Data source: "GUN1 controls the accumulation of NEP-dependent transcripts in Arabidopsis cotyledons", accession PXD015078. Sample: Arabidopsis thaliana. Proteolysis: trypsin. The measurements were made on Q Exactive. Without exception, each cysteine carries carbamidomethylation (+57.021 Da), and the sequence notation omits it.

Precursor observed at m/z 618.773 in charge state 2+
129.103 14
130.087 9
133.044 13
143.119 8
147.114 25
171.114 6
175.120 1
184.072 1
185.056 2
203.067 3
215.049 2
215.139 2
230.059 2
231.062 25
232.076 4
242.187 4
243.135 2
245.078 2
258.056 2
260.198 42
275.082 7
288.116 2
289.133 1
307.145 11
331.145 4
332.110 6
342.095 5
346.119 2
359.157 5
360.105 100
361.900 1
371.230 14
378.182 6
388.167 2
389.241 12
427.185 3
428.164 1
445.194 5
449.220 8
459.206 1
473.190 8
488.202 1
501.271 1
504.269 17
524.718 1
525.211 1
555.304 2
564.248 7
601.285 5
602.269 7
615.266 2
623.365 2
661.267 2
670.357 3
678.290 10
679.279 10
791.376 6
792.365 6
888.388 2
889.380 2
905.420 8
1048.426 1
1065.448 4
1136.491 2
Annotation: [(147.11, "y1 +K"), (307.15, "y2 +C"), (378.18, "y3 +A"), (449.22, "y4 +A"), (564.25, "y5 +D"), (678.29, "y6 +N"), (791.38, "y7 +L"), (905.42, "y8 +N"), (1065.45, "y9 +C"), (1136.49, "y10 +A"), (171.11, "b2 +VA"), (331.15, "b3 +C"), (445.19, "b4 +N"), (129.10, "y1-H2O"), (130.09, "y1-NH3"), (289.13, "y2-H2O"), (661.27, "y6-NH3"), (888.39, "y8-NH3"), (1048.43, "y9-NH3"), (524.72, "y9-NH3^2"), (428.16, "b4-NH3"), (143.12, "a2"), (346.12, "internal ACN"), (388.17, "internal CNL"), (459.21, "internal ACNL"), (133.04, "immonium C(cam)")]
Peptide call: VACNLNDAACK picked at isotope +1 [leaning]; alternatively VACNLN[+0.9840]DAACK [doubtful]
Neutral mass: 1235.531 Da (M+1 peak)